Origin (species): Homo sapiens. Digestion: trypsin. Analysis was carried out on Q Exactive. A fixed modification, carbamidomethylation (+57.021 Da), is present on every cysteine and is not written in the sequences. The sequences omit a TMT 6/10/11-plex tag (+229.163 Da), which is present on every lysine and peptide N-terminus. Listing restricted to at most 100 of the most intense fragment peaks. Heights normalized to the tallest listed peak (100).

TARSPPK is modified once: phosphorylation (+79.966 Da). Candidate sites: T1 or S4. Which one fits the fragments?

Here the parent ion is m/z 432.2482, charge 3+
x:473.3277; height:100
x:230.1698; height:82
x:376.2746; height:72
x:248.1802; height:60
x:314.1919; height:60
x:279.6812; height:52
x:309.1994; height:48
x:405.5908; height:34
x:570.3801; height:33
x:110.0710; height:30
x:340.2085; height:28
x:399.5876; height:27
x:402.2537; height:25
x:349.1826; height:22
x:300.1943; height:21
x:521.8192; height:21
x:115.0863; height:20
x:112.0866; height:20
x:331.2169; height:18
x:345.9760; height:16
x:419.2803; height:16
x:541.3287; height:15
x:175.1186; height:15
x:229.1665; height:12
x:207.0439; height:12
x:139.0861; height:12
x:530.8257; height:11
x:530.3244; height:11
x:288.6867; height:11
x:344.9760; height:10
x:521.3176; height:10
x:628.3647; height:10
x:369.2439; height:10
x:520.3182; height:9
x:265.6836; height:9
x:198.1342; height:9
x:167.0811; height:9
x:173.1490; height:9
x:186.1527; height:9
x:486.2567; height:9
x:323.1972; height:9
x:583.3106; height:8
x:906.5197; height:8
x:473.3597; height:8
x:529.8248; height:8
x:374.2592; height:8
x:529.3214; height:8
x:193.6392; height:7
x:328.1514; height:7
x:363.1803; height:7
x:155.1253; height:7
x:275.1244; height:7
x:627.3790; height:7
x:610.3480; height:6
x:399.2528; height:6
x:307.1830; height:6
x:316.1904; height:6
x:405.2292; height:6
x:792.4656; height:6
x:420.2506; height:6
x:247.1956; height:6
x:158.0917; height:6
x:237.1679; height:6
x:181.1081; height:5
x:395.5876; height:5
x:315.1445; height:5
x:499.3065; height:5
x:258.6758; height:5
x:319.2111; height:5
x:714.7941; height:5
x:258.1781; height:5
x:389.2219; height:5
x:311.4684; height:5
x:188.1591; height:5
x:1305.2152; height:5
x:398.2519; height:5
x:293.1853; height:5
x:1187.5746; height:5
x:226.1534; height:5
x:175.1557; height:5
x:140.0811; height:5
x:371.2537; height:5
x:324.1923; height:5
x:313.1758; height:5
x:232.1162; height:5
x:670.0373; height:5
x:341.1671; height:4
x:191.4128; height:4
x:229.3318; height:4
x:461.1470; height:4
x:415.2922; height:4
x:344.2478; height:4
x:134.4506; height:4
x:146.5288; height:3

Modification site S4, peptide TARS[Phospho]PPK. Fits S4, not T1: b3^2 at 279.6812, b1 at 331.2169 and b2 at 402.2537.

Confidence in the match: firm
Annotation: 376.2746: y1, 473.3277: y2, 237.1679: y2^2, 570.3801: y3, 331.2169: b1, 402.2537: b2, 279.6812: b3^2, 363.1803: b4^2, 398.2519: y5-H3PO4^2, 541.3287: b3-NH3, 627.3790: b4-H3PO4, 314.1919: b4-H3PO4^2, 374.2592: a2, 399.5876: parent-H3PO4^3, 112.0866: imm(R-NH3), 230.1698: cleaved tag